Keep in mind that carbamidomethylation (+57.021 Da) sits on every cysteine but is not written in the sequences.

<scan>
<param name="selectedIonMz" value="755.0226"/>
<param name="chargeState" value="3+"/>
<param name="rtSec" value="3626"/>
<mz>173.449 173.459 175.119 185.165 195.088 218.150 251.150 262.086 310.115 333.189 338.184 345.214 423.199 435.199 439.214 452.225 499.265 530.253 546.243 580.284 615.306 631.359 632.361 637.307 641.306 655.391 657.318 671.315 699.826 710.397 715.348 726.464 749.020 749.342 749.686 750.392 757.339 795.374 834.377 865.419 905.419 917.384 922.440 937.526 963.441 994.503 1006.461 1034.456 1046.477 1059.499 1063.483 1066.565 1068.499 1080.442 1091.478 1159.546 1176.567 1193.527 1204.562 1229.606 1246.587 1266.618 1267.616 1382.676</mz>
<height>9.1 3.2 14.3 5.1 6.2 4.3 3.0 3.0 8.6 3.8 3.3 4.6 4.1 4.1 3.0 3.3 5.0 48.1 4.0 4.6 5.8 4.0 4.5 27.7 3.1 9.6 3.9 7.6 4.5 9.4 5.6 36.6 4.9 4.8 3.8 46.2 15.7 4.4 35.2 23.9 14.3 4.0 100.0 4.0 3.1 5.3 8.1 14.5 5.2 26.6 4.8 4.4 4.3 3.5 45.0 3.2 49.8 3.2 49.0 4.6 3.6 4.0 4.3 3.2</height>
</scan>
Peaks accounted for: y1 at 175.119, internal HG at 195.088, internal LH at 251.150, internal HGD at 310.115, y2 at 338.184, internal LHGD at 423.199, y3-NH3 at 435.199, y3 at 452.225, b4 at 499.265, y9++ at 530.253, b10++ at 546.243, y4 at 580.284, y11++ at 615.306, y5 at 637.307, b12++ at 671.315, b13++ at 699.826, y13++ at 715.348, precursor-H2O+++ at 749.020, precursor-NH3+++ at 749.342, y6 at 750.392, b14++ at 757.339, b7 at 834.377, y7 at 865.419, b8 at 905.419, y8 at 922.440, b18++ at 963.441, a9 at 1006.461, b9 at 1034.456, y9 at 1059.499, a10 at 1063.483, b10 at 1091.478, a11 at 1176.567, b11 at 1204.562, y11 at 1229.606
Sequence: LNDRGYDAEGLHGDIGQNYR
Chance of being right: 0.99
Modified residues: none
Chemical formula: C95H143N31O34
Explained intensity: 78%
Bonds covered: 14 of 19
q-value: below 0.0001
Protein match: RNA helicase (HMPREF0397_1226, D5RDE1)
Species: Fusobacterium nucleatum
Order taken from the database: L1-R4, G5-D7

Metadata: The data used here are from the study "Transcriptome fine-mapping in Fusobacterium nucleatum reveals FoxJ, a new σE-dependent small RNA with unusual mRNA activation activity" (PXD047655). The sample derives from Fusobacterium nucleatum subsp. nucleatum ATCC 23726. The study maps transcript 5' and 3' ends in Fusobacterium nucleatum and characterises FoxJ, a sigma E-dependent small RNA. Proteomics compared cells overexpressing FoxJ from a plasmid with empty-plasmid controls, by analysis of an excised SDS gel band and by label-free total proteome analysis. Conditions of this sample: strain: ATCC 23726; material: cells; genome: NZ_CP028109.1. Peptides were produced with trypsin as the protease. For these measurements the instrument was Orbitrap Fusion and fragmentation was done by HCD.